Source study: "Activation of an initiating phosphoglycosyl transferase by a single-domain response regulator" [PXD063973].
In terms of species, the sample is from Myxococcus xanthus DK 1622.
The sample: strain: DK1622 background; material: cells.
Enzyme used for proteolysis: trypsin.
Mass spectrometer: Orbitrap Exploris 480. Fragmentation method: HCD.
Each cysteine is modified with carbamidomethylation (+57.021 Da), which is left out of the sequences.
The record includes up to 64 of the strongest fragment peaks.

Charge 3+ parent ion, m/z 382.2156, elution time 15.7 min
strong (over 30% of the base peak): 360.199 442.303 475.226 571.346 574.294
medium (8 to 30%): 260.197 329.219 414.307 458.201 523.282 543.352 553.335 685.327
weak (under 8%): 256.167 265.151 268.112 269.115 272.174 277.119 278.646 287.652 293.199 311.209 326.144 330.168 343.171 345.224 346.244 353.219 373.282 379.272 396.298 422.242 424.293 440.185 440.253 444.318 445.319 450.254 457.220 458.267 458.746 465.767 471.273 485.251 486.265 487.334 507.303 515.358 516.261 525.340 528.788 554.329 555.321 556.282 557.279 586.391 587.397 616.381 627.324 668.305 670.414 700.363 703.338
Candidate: KLSIEVDNAR (prob. 99%)
PTMs: none
Formula: C48H85N15O17
Calculated monoisotopic mass: 1143.6248 Da
Mass error: +0.2 ppm
Explained intensity: 67%
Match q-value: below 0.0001
Source protein: Trigger factor (tig, Q1DAT1)
Order not shown by the fragments: K1-S3, N8-R10
Assigned peaks:
m/z 278.646: y5-H2O²⁺
m/z 287.652: y5²⁺
m/z 311.209: b3-H2O
m/z 329.219: b3
m/z 330.168: internal-SIE
m/z 343.171: y3-NH3
m/z 360.199: y3
m/z 414.307: a4
m/z 424.293: b4-H2O
m/z 442.303: b4
m/z 457.220: y4-H2O
m/z 458.201: y4-NH3
m/z 475.226: y4
m/z 543.352: a5
m/z 553.335: b5-H2O
m/z 556.282: y5-H2O
m/z 571.346: b5
m/z 574.294: y5
m/z 670.414: b6
m/z 685.327: y6-H2O
m/z 703.338: y6
Probable second peptide in the scan: ARQEAAAALLK, charge 3, m/z 381.23; its peaks: y2 260.197, y3 373.282, y4 444.318, b4 485.251, y5 515.358, y6 586.391, b6 627.324